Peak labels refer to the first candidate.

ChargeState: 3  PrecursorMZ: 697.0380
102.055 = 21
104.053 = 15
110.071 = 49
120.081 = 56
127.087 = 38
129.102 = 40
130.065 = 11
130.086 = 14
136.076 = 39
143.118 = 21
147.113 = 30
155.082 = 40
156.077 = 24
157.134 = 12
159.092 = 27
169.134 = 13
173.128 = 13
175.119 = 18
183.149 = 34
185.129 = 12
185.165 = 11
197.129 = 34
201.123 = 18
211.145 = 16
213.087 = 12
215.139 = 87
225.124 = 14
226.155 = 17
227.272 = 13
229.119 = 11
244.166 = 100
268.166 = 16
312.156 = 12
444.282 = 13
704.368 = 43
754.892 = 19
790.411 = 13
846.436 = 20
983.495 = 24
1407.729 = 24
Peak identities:
147.113  y1 +K
244.166  y2 +P
444.282  y4 +SL
846.436  y7 +WTD
983.495  y8 +H
1407.729  y12
704.368  y12 2+
754.892  y13 2+ +T
790.411  y14 2+ +A
129.102  y1-H2O
130.086  y1-NH3
226.155  y2-H2O
225.124  b2-H2O
102.055  a1
215.139  a2
127.087  int. GP-CO
155.082  int. GP
157.134  int. LA-CO
173.128  int. SL-CO
183.149  int. PL-CO
185.129  int. LA
201.123  int. SL
211.145  int. PL
213.087  int. PD
268.166  int. IGP
312.156  int. PDV
110.071  imm H
159.092  imm W
Best candidate: EIGPLATPDVLHWTDSLPK [90%]
Modified residues: none
Precursor mass error: +1.4 ppm
Share of listed intensity explained: 75%
Bond coverage: 8 of 18

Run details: The proteins had been digested by trypsin. The peptide ions were fragmented by HCD.